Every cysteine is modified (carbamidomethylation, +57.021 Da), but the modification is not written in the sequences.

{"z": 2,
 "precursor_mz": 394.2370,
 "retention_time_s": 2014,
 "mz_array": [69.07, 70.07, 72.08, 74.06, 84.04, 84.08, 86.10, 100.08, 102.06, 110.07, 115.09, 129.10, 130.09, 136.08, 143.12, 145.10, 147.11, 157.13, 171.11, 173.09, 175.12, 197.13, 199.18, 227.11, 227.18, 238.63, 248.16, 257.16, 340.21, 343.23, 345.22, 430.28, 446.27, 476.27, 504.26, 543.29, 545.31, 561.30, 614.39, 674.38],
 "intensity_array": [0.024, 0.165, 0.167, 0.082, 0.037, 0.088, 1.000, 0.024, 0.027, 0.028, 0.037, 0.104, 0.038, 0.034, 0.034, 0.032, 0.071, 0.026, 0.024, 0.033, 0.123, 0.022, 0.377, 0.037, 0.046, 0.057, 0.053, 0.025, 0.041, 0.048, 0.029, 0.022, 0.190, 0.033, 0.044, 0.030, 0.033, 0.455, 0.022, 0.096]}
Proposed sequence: IIDTAVR, high
Modified residues: none | Monoisotopic mass: 786.4600 Da | Mass error: -0.6 ppm | Intensity explained: 71% | Taxon: Amycolatopsis mediterranei | Observed mass: 786.459 Da | Order not fixed by the main ion series: A5-V6
Assignments: y1 +R 175.12, y3 +AV 345.22, y4 +T 446.27, y5 +D 561.30, y6 +I 674.38, b2 +II 227.18, y2-NH3 257.16, y5-H2O 543.29, a2 199.18, internal-AV-CO 143.12, internal-TA-CO 145.10, internal-AV 171.11, internal-TA 173.09, imm(V) 72.08, imm(T) 74.06, imm(L/I) 86.10

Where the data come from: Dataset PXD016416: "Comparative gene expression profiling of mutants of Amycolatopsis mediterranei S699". Biological source: Amycolatopsis mediterranei S699. Sample conditions: material: cells. Proteins were proteolysed with trypsin. For these measurements the instrument was Q Exactive.